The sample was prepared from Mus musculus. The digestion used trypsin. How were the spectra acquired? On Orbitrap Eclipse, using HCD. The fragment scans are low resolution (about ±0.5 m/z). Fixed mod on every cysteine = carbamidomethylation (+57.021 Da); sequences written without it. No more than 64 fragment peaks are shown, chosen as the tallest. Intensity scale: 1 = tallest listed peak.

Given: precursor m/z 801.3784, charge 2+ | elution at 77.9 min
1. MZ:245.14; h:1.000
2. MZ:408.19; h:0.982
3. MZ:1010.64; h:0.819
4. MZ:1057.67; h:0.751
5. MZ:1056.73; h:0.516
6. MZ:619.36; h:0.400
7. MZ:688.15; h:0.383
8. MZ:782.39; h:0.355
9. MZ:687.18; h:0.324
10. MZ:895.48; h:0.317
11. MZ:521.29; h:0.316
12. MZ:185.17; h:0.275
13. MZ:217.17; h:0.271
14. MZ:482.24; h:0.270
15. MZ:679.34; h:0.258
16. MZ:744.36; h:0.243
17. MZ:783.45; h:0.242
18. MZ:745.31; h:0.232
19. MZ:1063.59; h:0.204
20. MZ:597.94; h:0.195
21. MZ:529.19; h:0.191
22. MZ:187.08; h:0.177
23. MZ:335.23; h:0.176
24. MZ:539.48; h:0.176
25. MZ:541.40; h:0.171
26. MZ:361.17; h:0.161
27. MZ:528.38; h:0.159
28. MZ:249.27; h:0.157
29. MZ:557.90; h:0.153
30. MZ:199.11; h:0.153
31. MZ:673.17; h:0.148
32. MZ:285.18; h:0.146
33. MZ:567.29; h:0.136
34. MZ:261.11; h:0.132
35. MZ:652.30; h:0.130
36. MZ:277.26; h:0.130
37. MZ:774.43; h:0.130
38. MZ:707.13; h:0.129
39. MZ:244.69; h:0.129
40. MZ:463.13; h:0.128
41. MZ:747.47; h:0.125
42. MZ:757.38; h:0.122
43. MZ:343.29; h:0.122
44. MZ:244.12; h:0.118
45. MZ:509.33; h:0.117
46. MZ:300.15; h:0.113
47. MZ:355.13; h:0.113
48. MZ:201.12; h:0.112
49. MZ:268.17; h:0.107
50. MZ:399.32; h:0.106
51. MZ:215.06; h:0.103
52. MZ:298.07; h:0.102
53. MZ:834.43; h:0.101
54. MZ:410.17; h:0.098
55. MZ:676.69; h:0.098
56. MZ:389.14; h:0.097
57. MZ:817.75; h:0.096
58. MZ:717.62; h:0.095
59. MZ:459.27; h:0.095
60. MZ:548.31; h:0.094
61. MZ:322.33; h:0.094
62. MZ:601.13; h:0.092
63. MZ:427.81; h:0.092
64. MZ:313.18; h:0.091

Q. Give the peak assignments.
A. 335.23 y3 +STK, 482.24 y4 +F, 619.36 y5 +H, 782.39 y6 +Y, 895.48 y7 +L, 1010.64 y8 +D, 541.40 y9 2+ +A, 597.94 y10 2+ +L, 245.14 b2 +DE, 408.19 b3 +Y, 521.29 b4 +L, 1063.59 y9-H2O, 217.17 a2, 679.34 y11 2+ or a6

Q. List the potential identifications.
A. DEYLADLYHFSTK (prob. 0.99)

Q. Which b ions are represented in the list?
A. b2, b3 and b4.

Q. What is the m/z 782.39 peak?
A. The signal at m/z 782.39 corresponds to y6, namely the last 6 residues (YHFSTK), charge 1+.

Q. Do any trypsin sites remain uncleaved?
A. No, none.

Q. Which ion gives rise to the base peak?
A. mz=245.14; ion=b2; description=the first 2 residues (DE), charge 1+